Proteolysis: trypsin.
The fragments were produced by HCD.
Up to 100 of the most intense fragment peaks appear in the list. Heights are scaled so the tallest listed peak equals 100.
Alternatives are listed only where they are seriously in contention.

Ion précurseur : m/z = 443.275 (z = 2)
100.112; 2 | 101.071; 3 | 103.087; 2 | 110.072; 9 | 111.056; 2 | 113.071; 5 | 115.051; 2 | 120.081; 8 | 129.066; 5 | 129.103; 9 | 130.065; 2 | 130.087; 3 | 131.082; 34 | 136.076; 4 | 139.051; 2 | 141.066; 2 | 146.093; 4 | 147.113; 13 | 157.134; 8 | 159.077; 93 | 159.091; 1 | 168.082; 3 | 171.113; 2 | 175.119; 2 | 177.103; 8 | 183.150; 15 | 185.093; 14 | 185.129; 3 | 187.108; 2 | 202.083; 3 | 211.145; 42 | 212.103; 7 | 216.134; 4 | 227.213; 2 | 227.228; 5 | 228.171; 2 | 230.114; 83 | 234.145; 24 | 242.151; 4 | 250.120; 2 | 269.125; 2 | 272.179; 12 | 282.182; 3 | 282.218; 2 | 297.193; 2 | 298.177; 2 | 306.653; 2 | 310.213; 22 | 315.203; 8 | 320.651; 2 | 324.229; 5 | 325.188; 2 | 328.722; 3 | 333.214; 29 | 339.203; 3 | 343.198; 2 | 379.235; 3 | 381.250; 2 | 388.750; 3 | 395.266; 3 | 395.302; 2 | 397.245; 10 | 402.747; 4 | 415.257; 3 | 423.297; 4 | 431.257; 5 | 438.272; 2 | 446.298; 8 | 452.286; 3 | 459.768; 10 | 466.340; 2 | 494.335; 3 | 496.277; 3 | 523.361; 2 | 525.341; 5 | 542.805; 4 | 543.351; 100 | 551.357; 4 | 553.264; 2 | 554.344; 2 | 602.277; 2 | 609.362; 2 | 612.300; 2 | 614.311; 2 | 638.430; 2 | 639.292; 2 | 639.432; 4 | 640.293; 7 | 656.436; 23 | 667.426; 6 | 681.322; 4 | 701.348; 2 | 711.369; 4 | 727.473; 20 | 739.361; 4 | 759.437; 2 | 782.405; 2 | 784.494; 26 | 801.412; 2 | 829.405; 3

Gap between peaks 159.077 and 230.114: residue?
Peak-to-peak difference 71.037; matches alanine (A), residue mass 71.037.

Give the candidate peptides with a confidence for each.
TGALPLVSK 99%

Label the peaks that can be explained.
543.351	y5
159.077	b2
230.114	b3
211.145	internal LP
131.082	a2
333.214	y3
784.494	y8
234.145	y2
656.436	y6
310.213	internal PLV
727.473	y7
183.150	internal LP-CO
147.113	y1
272.179	y5^2+
397.245	internal PLVS
129.103	y1-H2O
446.298	y4
315.203	y3-H2O
157.134	internal AL-CO
212.103	b3-H2O
129.066	internal GA
525.341	y5-H2O
324.229	internal LPL
216.134	y2-H2O
423.297	internal LPLV
242.151	internal GAL
282.182	internal ALP
101.071	internal GA-CO
130.087	y1-NH3
395.266	internal ALPL
339.203	internal GALP
185.129	internal AL
328.722	y6^2+
343.198	b4
141.066	b2-H2O
187.108	internal VS
638.430	y6-H2O
325.188	b4-H2O

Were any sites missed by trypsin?
There are none.

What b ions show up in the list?
b2, b3 and b4.

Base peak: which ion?
m/z 543.351 represents y5, namely the last 5 residues (PLVSK), charge 1+.

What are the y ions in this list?
y1, y2, y3, y4, y5, y6, y7 and y8.